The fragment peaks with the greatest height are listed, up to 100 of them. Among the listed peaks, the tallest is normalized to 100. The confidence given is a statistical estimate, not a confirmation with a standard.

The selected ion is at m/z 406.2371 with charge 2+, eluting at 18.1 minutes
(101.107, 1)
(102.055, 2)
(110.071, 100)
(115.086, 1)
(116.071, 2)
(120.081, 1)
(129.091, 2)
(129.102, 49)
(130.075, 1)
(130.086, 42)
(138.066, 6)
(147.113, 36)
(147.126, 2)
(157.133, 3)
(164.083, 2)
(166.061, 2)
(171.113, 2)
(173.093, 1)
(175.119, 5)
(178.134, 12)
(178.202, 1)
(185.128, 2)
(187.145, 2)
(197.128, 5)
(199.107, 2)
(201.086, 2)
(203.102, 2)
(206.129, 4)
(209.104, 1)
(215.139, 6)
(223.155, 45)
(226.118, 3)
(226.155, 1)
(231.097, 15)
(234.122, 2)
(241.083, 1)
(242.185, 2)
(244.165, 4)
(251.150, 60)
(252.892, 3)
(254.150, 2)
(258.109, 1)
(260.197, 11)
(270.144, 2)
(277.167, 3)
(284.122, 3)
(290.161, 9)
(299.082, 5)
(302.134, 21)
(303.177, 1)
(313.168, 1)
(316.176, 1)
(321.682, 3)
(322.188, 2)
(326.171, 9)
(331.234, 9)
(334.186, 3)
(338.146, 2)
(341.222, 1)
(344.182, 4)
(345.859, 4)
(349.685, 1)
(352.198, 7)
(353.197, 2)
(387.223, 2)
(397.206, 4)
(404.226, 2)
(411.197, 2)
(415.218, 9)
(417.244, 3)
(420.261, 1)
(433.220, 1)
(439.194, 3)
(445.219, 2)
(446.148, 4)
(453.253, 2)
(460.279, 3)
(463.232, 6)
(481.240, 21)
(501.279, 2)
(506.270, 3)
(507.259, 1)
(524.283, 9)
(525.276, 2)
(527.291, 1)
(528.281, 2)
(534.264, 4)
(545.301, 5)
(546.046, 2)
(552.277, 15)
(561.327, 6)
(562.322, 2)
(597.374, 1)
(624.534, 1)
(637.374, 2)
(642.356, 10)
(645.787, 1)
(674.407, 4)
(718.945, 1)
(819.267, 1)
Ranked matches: {"HLTEALK": "firm"}
PTMs: none
Mass error: -0.4 ppm
Share of listed intensity explained: 76%
Measured neutral mass: 810.460 Da
Marked peaks: imm(H) (110.071), b2 (251.150), y1-H2O (129.102), a2 (223.155), y1-NH3 (130.086), y1 (147.113), b4 (481.240), TEA internal (302.134), TE internal (231.097), b5 (552.277), y2 (260.197), y3 (331.234), LTEA internal (415.218), a5 (524.283), LTE-H2O internal (326.171), b3 (352.198), b4-H2O (463.232), LT internal (215.139), y5 (561.327), LT-H2O internal (197.128), y6 (674.407), LTE internal (344.182), b5-H2O (534.264), y4 (460.279), b3-H2O (334.186), AL-CO internal (157.133), TEA-H2O internal (284.122), TE-CO internal (203.102), EA internal (201.086), LT-CO internal (187.145), imm(E) (102.055), y2-H2O (242.185), AL internal (185.128), EA-CO internal (173.093), imm(K) (101.107)

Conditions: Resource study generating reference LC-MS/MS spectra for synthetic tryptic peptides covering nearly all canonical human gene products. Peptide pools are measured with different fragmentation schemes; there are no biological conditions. Sample conditions: run type: standard. Fragment ions were generated by HCD. Origin: chemical peptide synthesis.